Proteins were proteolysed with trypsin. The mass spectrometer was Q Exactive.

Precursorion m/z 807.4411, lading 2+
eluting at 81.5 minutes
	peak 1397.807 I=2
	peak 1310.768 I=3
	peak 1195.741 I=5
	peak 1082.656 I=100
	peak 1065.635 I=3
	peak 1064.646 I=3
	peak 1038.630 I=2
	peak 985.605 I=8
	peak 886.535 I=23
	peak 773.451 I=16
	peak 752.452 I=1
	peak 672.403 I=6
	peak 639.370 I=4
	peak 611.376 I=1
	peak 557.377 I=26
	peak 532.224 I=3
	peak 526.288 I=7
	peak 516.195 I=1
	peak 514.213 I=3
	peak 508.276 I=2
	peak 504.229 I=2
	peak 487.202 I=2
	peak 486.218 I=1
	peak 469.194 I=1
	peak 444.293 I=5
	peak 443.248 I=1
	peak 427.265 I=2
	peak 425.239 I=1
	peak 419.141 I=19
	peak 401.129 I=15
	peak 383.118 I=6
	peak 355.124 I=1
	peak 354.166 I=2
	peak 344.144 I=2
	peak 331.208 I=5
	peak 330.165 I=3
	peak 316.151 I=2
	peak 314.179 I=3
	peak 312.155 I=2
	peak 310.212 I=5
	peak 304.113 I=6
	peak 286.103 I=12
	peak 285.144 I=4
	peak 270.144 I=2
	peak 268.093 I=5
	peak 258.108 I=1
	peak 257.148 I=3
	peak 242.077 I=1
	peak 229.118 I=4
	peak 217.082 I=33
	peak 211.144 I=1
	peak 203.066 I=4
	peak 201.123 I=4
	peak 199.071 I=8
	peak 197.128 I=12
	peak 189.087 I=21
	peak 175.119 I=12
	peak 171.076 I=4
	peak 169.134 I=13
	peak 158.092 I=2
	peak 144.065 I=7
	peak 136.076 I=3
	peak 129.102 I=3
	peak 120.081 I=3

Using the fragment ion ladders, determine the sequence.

The precursor is at m/z 807.4411, its charge is 2+, and its neutral mass is 1612.868 Da.

In the y series, reading runs from the C-terminus and begins at water plus a proton (19.018):
y1 175.119: +156.101 = R
y? 331.208: +156.089 = possibly R, or G + V (order not shown)
y? 444.293: +113.085 = L/I
y? 557.377: +113.084 = L/I
y? 672.403: +115.026 = D
y? 773.451: +101.048 = T
y? 886.535: +113.084 = L/I
y? 985.605: +99.070 = V
y? 1082.656: +97.051 = P
y? 1195.741: +113.085 = L/I
y? 1310.768: +115.027 = D
y? 1397.807: +87.039 = S
Interval from the last y ion to the full peptide (MH+): 216.07 = possibly D + T, or E + S (order not shown)

b ladder, read from the N-terminal end, beginning with a proton (1.007):
b2 217.082: +216.075 = possibly D + T, or E + S (order not shown)
b3 304.113: +87.031 = S
b4 419.141: +115.028 = D
b5 532.224: +113.083 = L/I

From these steps alone: [gap 216.075]SDLPVLTDLL[gap 156.089]R. Each L may be isoleucine.

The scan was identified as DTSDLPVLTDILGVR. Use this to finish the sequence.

216.075: DT, 216.075 by calculation
156.089: GV, 156.090 by calculation
Peptide mass: 1612.867 Da (calculated).

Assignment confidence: 99%
Assigned peaks:
- 175.119: y_1
- 331.208: y_3
- 444.293: y_4
- 557.377: y_5
- 672.403: y_6
- 773.451: y_7
- 886.535: y_8
- 985.605: y_9
- 1082.656: y_10
- 1195.741: y_11
- 1310.768: y_12
- 1397.807: y_13
- 217.082: b_2
- 304.113: b_3
- 419.141: b_4
- 532.224: b_5
- 158.092: y_1-17
- 314.179: y_3-17
- 427.265: y_4-17
- 1064.646: y_10-18
- 1065.635: y_10-17
- 199.071: b_2-18
- 286.103: b_3-18
- 401.129: b_4-18
- 514.213: b_5-18
- 189.087: a_2
- 504.229: a_5
- 169.134: int. PV-28
- 197.128: int. PV
- 201.123: int. DL-28
- 203.066: int. SD
- 211.144: int. LP
- 229.118: int. DL
- 310.212: int. LPV
- 312.155: int. LTD-18
- 316.151: int. SDL
- 330.165: int. LTD
- 425.239: int. DLPV
- 443.248: int. LTDI
- 526.288: int. PVLTD
- 639.370: int. PVLTDI